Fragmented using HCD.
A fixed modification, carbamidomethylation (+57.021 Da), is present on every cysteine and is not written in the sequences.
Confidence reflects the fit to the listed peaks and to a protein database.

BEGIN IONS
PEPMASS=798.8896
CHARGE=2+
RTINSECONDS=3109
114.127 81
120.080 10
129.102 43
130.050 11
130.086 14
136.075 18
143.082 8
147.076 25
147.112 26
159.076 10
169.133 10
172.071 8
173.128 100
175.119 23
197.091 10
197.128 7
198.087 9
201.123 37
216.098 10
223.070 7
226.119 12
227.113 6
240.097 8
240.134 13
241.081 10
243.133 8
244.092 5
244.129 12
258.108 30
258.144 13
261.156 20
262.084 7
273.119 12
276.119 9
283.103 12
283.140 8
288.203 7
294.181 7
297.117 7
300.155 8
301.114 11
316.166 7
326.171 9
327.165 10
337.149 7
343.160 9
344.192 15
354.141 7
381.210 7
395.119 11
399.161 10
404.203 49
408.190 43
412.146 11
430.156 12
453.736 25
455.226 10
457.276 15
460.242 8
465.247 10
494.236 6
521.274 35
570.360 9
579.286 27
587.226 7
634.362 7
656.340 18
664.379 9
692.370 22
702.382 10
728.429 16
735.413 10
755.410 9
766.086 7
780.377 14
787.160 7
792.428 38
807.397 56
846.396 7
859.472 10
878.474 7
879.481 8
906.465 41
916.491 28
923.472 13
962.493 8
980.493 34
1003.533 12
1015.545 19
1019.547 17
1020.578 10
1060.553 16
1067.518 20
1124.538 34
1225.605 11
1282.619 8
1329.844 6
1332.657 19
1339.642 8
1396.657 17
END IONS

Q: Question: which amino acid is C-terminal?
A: Lysine [K].

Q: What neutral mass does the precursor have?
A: Using (m/z − 1.00728) × 2, the mass is 1595.765 Da.

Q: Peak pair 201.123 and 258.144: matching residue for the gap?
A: The match is glycine (G): gap 57.021, residue mass 57.021.

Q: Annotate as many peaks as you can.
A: 147.112: y1 +K; 261.156: y2 +N; 408.190: y3 +M[Oxidation]; 521.274: y4 +L; 634.362: y5 +L; 735.413: y6 +T; 792.428: y7 +G; 923.472: y8 +M; 980.493: y9 +G; 1067.518: y10 +S; 1124.538: y11 +G; 1225.605: y12 +T; 1282.619: y13 +G; 1339.642: y14 +G; 1396.657: y15 +G; 201.123: b2 +SL; 258.144: b3 +G; 129.102: y1-H2O; 130.086: y1-NH3; 244.129: y2-NH3; 344.192: y3-CH4SO; 457.276: y4-CH4SO; 570.360: y5-CH4SO; 728.429: y7-CH4SO; 859.472: y8-CH4SO; 916.491: y9-CH4SO; 962.493: y9-H2O; 1332.657: y15-CH4SO; 240.134: b3-H2O; 455.226: b6-H2O; 173.128: a2; 172.071: internal GGG; 198.087: internal GGT-H2O; 216.098: internal GGT; 273.119: internal GGGT

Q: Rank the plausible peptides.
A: SLGGGTGSGMGTLLM[Oxidation]NK (0.99)

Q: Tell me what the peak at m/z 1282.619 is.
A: Assignment for m/z 1282.619: y13, i.e. the last 13 residues (GTGSGMGTLLMNK), charge 1+.

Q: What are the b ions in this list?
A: b2 and b3.